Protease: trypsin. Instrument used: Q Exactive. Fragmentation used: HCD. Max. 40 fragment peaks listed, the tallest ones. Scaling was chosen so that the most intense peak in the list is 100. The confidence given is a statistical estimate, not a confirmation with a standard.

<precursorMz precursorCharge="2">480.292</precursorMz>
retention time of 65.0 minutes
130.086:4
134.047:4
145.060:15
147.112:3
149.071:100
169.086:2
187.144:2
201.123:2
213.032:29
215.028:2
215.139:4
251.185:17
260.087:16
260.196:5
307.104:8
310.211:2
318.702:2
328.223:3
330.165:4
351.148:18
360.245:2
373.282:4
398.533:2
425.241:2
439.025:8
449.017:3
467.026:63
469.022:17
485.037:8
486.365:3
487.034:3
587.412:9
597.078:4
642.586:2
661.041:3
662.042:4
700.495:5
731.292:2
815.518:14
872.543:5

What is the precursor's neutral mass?
With 1.00728 as the proton mass, (m/z − 1.00728) × 2 = 958.569 Da.

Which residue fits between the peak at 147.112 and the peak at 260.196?
The step is 113.084; leucine or isoleucine (L/I) has residue mass 113.084 and matches it.

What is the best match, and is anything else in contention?
  SGDLTLLLK: 99%

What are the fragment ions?
b3+ at 260.087 | b2+ at 145.060 | y7+ at 815.518 | y5+ at 587.412 | y8+ at 872.543 | y2+ at 260.196 | y6+ at 700.495 | y3+ at 373.282 | y1-NH3+ at 130.086 | internal DLT at 330.165 | internal LTL at 328.223 | y1+ at 147.112 | y4+ at 486.365 | internal LTL-H2O at 310.211

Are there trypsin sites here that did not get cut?
It has none.

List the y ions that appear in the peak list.
y1, y2, y3, y4, y5, y6, y7 and y8.

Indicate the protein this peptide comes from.
Phenylalanine--tRNA ligase alpha subunit (pheS, A0A2K8UDX7), residues 40 to 48.

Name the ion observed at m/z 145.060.
m/z 145.060 is b2+: the first 2 residues (SG), charge 1+.